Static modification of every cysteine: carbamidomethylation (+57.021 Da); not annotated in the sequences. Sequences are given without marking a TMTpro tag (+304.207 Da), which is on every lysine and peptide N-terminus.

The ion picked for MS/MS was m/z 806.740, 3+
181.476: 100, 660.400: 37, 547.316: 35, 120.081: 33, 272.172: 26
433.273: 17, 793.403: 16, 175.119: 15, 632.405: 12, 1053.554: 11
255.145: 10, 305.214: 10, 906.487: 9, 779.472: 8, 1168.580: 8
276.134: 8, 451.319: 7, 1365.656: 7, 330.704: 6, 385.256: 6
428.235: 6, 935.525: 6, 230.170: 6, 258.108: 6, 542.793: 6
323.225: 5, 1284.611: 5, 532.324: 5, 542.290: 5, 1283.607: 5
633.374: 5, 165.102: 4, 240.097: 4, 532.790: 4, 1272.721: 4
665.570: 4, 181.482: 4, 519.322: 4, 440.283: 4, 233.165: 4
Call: QNLFQEADDFLCTFLPR
Confidence in the match: secure, 99%
Lower-ranked matches: none close
Mods: only the fixed ones; Molecular formula: C103[13C]7H165N25[15N]2O32S; Calculated monoisotopic mass: 2417.2010 Da; Share of listed intensity explained: 63%; Bond coverage: 14 of 16; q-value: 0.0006; Source protein: Proteasome activator complex subunit 2 (Psme2, P97372); Protein positions: 22-38; Taxon: Mus musculus; Stretches of unproven order: F4-Q5, E6-A7
Peak labels: 175.119 y1; 272.172 y2; 385.256 y3; 532.324 y4; 633.374 y5; 793.403 y6; 906.487 y7; 1053.554 y8; 1168.580 y9; 1283.607 y10; 433.273 b1; 547.316 b2; 660.400 b3; 935.525 b5; 1365.656 b9; 255.145 y2-NH3; 519.322 a2; 632.405 a3; 240.097 internal QE-H2O; 258.108 internal QE; 276.134 internal FQ; 120.081 Imm-F; 305.214 intact tag; 1284.611 y10 isotope

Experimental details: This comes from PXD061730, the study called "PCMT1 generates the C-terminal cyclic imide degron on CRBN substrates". Species listed for the study: Homo sapiens and Mus musculus. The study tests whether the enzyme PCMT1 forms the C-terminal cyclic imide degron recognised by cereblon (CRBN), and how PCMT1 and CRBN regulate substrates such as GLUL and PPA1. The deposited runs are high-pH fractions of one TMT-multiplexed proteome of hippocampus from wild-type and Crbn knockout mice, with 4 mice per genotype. For digestion, trypsin was used. Fragmentation was carried out by HCD, with Orbitrap Eclipse as the instrument.